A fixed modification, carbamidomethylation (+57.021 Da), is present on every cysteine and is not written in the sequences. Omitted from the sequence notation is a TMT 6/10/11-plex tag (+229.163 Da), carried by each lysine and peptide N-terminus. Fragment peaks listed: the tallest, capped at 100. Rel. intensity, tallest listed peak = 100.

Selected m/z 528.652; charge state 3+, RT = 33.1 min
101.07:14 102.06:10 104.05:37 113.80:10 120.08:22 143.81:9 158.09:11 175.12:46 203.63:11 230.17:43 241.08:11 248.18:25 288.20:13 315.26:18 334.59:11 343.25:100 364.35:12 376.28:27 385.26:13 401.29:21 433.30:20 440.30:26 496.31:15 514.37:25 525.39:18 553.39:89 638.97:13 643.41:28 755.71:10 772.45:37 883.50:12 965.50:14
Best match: IPLMQEEILLR
Estimated confidence: very strong, 99%
Modifications: only the fixed ones | Molecular formula: C69[13C]4H127N16[15N]O19S | Calculated mass: 1582.9319 Da | Share of listed intensity explained: 70% | Backbone bonds with an ion: 9 of 10 | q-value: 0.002
Peak assignments:
101.07  imm Q
102.06  imm E
104.05  imm M
158.09  y1-NH3+
175.12  y1+
230.17  whole tag
288.20  y2+
315.26  a1+
343.25  b1+
401.29  y3+
440.30  b2+
514.37  y4+
525.39  a3+
553.39  b3+
643.41  y5+
772.45  y6+

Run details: The sample under study is from Gallus gallus. Recorded for this sample: strain: specific-pathogen-free chicken; material: bursa of Fabricius; fraction: 5. Proteins were proteolysed with trypsin. Peptides were fragmented with HCD and the spectra were recorded on Q Exactive Plus.